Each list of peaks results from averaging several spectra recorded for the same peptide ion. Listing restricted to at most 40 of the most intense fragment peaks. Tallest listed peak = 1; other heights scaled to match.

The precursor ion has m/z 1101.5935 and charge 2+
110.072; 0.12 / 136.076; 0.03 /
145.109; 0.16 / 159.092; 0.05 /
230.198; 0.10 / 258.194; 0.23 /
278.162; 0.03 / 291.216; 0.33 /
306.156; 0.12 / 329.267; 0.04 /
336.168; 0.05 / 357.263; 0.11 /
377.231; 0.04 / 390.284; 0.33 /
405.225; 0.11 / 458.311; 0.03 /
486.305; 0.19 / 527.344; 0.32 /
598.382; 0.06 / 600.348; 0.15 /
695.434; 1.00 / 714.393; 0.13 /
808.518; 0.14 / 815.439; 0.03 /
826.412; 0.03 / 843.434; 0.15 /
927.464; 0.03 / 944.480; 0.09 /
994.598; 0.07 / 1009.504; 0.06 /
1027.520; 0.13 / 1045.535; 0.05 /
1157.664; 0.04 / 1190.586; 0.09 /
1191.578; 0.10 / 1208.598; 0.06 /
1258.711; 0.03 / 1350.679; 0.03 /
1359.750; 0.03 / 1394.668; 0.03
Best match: (itraq4)-LVENNETTYWIPAHVK(itraq4)
Reliability: firm, 99%
Cleavages seen: 15 of 15
What each peak is:
y5	695.434
y1	291.216
y2	390.284
y3	527.344
b1	258.194
b3	486.305
cleaved tag	145.109
b6	843.434
b4	600.348
y6	808.518
b8-H2O	1027.520
b5	714.393
immonium H	110.072
int(PAH)	306.156
int(PAHV)	405.225
b2	357.263
b9-NH3	1191.578
a1	230.198
b9-H2O	1190.586
b7	944.480
y7	994.598
b9	1208.598
y4	598.382
b8	1045.535
immonium W	159.092
a2	329.267
y8	1157.664
b10	1394.668
a3	458.311
a6	815.439
b6-NH3	826.412
b7-NH3	927.464
y9	1258.711
y10	1359.750
immonium Y	136.076

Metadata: The specimen is from Plasmodium falciparum. MS2 fragmentation method: HCD.